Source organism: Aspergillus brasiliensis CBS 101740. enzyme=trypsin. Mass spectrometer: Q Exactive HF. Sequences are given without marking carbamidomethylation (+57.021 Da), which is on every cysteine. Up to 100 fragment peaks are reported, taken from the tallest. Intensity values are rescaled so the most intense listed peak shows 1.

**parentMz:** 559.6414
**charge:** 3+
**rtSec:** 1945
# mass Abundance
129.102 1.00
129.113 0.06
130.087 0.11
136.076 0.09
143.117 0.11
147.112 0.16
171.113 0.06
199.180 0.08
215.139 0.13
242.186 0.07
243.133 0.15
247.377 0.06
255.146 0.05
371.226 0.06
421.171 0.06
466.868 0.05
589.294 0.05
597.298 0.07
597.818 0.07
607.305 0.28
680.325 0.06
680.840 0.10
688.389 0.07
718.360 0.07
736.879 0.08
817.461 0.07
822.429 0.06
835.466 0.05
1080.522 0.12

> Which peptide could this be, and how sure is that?
LKELIEESKPDFTK
ID confidence: 99%

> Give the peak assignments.
- y1-H2O, 129.102
- y1-NH3, 130.087
- y1, 147.112
- b2, 242.186
- b3, 371.226
- y5-H2O, 589.294
- y10^2, 597.298
- y5, 607.305
- y12^2, 718.360
- y7, 822.429
- y9, 1080.522

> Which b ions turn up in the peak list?
b2 and b3.